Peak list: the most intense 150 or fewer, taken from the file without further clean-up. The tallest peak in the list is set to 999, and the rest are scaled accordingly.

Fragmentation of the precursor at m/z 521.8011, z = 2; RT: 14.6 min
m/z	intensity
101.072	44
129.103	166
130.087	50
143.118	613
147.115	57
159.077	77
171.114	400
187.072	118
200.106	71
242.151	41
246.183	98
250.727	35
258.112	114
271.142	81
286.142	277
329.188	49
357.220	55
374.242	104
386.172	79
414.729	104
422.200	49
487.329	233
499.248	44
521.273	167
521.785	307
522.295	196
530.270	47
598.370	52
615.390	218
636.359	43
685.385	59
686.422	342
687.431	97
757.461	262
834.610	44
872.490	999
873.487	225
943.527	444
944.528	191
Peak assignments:
* 101.072 = immonium Q
* 129.103 = y1-H2O
* 130.087 = y1-NH3
* 143.118 = a2
* 147.115 = y1
* 159.077 = int AD-CO
* 171.114 = b2
* 187.072 = int AD
* 200.106 = int AQ
* 242.151 = int QL
* 246.183 = y2
* 258.112 = int ADA
* 271.142 = int AAQ
* 286.142 = b3
* 374.242 = y3
* 386.172 = int DAAQ
* 487.329 = y4
* 615.390 = y5
* 686.422 = y6
* 687.431 = y6 iso1
* 757.461 = y7
* 872.490 = y8
* 873.487 = y8 iso1
* 943.527 = y9
* 944.528 = y9 iso1
Possible sequences:
  VADAAQLQVK, probability 99%
Modified residues: none
Elemental formula: C45H79N13O15
Monoisotopic mass: 1041.5819 Da
Error: +5.5 ppm
Matched intensity: 81%
Precursor neutral mass: 1041.588 Da

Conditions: The sample is from Desulfofundulus sp. TPOSR. The sample: strain: TPOSR (DSM 110707); genome: GCF_011393055.1; material: cells; treatment: methanol (20 mM) as electron donor; time: mid-exponential phase. Digestion enzyme: trypsin. MS2 spectra: HCD, acquired on Orbitrap Exploris 480.